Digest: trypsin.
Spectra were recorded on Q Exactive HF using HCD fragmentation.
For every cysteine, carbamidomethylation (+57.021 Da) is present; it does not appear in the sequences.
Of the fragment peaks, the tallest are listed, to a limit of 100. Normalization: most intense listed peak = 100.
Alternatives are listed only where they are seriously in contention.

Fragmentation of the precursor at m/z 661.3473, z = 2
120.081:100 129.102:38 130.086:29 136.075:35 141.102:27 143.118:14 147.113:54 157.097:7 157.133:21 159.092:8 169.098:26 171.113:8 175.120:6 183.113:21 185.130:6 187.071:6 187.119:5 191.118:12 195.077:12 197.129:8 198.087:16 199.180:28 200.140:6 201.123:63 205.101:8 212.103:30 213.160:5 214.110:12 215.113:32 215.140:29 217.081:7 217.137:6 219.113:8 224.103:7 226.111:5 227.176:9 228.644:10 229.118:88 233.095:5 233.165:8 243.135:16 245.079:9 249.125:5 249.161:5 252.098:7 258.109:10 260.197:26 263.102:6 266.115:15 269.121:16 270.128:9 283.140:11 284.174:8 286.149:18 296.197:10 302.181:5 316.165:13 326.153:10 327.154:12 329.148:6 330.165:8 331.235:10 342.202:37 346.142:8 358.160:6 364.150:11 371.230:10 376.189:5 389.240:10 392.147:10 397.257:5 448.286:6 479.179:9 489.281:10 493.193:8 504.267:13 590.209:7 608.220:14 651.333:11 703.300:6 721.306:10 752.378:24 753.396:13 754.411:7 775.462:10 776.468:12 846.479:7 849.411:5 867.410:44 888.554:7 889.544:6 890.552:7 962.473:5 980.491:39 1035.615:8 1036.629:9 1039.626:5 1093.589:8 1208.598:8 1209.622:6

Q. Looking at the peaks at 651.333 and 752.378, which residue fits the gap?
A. Measured gap 101.045 versus residue mass 101.048: a match to threonine (T).

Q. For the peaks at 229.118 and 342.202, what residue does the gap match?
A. The gap equals 113.084 and corresponds to leucine or isoleucine (L/I), which has a residue mass of 113.084.

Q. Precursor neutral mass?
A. It is 1320.680 Da, since (m/z − 1.00728) × 2 gives that value.

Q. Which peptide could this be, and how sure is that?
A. {"LDILDTFDEIK": "99%"}

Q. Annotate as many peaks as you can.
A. Imm-F at 120.081, y1-H2O at 129.102, y1-NH3 at 130.086, y1 at 147.113, a2 at 201.123, b2 at 229.118, y2 at 260.197, internal LDT at 330.165, b3 at 342.202, internal DTF-H2O at 346.142, internal DEI at 358.160, internal DTF at 364.150, y3-H2O at 371.230, y3 at 389.240, internal FDE at 392.147, internal DTFD at 479.179, internal TFDE at 493.193, y4 at 504.267, y5 at 651.333, y6 at 752.378, y7 at 867.410, y8 at 980.491, y10 at 1208.598